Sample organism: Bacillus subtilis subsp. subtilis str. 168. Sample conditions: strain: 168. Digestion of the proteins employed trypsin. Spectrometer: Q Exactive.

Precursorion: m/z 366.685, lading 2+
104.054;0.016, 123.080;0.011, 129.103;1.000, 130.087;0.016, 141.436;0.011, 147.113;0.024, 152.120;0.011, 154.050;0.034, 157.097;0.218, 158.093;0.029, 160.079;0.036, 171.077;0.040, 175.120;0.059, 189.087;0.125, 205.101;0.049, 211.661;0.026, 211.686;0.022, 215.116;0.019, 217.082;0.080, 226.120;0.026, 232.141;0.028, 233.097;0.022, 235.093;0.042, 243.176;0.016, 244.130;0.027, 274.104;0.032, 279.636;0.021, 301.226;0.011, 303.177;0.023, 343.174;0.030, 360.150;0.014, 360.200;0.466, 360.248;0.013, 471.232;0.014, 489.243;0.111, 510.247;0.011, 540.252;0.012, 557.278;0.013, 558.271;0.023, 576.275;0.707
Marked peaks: [(175.120, "y(1) +R"), (232.141, "y(2) +G"), (303.177, "y(3) +A"), (360.200, "y(4) +G"), (489.243, "y(5) +E"), (576.275, "y(6) +S"), (157.097, "b(2) +GV"), (244.130, "b(3) +S"), (158.093, "y(1)-NH3"), (215.116, "y(2)-NH3"), (343.174, "y(4)-NH3"), (471.232, "y(5)-H2O"), (279.636, "y(6)-H2O++"), (226.120, "b(3)-H2O"), (129.103, "a(2)"), (189.087, "internal SE-CO"), (217.082, "internal SE"), (274.104, "internal SEG")]
Proposed sequence: GVSEGAGR [0.99]
Mods: none
Monoisotopic mass: 731.3562 Da
Backbone bonds with an ion: 6 of 7
Source protein: Probable fructose-bisphosphate aldolase (fbaA, P13243)
Location: 48-55
Organism: Bacillus subtilis
Precursor neutral mass: 731.355 Da
Specificity: one end was not made by the enzyme